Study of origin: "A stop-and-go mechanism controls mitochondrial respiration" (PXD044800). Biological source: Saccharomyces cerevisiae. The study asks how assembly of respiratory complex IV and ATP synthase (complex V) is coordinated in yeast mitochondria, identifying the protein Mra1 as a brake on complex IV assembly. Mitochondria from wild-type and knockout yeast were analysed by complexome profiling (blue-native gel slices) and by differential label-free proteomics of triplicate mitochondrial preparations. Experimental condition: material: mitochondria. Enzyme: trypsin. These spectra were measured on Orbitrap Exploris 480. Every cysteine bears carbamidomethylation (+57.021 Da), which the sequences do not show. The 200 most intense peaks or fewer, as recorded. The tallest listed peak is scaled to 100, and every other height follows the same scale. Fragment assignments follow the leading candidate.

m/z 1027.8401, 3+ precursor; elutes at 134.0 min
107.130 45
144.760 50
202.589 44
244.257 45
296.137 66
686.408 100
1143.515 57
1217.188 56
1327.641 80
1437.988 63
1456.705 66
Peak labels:
mz,ion
686.408,y6
1143.515,y9
1327.641,y11
1456.705,y12
296.137,b3
Ranked matches:
- ASHPAINLM[Oxidation]AGGTAGLFEALCCHPLDTIK [60%]
Precursor neutral mass: 3080.498 Da